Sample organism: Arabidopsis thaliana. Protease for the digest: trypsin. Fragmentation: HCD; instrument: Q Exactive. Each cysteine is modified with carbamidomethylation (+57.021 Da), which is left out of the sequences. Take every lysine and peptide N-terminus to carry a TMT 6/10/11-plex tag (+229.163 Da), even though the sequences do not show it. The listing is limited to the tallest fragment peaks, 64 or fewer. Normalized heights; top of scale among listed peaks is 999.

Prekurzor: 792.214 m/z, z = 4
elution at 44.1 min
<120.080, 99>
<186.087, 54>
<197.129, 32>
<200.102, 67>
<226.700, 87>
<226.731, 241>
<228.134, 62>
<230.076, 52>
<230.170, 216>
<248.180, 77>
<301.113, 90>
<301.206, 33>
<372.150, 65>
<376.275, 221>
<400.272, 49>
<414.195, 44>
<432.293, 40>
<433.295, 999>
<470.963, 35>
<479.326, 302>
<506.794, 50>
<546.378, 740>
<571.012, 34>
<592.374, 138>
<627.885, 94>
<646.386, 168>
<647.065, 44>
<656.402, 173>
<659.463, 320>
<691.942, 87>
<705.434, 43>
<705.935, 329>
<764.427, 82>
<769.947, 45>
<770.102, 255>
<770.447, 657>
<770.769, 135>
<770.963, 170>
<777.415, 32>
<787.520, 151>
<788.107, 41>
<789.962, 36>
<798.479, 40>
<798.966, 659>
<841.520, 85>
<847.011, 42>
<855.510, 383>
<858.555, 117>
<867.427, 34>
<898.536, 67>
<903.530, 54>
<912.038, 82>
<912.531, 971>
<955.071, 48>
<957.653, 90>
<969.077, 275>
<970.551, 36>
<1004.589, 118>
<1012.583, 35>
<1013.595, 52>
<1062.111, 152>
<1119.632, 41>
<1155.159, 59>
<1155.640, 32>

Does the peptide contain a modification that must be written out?
No modifications to list.

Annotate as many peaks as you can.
{"y1": 376.275, "y2": 433.295, "y3": 546.378, "y4": 659.463, "y5": 787.520, "y6": 858.555, "b1": 301.206, "b2": 400.272, "b5": 957.653, "b5++": 479.326, "b7++": 592.374, "b8++": 627.885, "b9++": 656.402, "b10++": 705.935, "b12++": 798.966, "b13++": 855.510, "b14++": 912.531, "b15++": 969.077, "b16++": 1004.589, "b17++": 1062.111, "b12-H2O++": 789.962, "b14-H2O++": 903.530, "internal NA": 186.087, "internal AQ": 200.102, "internal LN": 228.134, "internal DN": 230.076, "internal ADN": 301.113, "internal ADNA": 372.150, "internal EGLN": 414.195, "cleaved tag": 230.170}

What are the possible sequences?
AVSIKPEAGVEGLNIADNAAQLIGK
Reliability: very high, 99%

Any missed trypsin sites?
The peptide contains none.

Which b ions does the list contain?
b1, b2, b5, b7, b8, b9, b10, b12, b13, b14, b15, b16 and b17.